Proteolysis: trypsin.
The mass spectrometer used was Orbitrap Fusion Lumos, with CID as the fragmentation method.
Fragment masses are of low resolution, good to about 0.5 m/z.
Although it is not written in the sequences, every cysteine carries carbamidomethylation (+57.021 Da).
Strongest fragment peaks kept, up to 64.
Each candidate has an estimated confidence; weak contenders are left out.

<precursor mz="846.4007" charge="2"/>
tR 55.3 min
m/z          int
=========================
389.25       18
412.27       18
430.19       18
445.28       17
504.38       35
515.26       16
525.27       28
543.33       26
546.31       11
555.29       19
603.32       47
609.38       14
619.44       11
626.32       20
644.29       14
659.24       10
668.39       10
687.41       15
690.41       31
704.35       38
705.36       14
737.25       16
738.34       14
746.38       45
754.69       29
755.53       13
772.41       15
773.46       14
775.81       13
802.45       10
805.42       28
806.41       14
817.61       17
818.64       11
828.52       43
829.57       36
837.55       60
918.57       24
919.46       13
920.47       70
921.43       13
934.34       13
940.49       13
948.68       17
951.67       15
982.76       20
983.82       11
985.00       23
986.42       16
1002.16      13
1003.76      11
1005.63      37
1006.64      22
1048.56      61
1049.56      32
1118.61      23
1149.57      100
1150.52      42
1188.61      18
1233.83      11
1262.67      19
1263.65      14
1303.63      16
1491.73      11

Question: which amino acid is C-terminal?
Arginine (R)

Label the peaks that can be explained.
389.25 = y3; 412.27 = b4-H2O; 430.19 = b4; 504.38 = y4; 515.26 = a5; 525.27 = b5-H2O; 543.33 = b5; 626.32 = b6-H2O; 644.29 = b6; 690.41 = y5; 746.38 = y12^2+; 772.41 = b7; 805.42 = y6; 806.41 = y6 isotope; 837.55 = prec-H2O^2+; 920.47 = y7; 921.43 = y7 isotope; 1048.56 = y8; 1049.56 = y8 isotope; 1149.57 = y9; 1150.52 = y9 isotope; 1188.61 = b10; 1262.67 = y10; 1263.65 = y10 isotope; 1303.63 = b11; 1491.73 = y12

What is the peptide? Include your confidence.
#1 TVNDLTQDDWDTLR, 0.99

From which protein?
Serine hydroxymethyltransferase (glyA, U1FBK2), residues 146 to 159.

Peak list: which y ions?
y3, y4, y5, y6, y7, y8, y9, y10 and y12.

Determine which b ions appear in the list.
b4, b5, b6, b7, b10 and b11.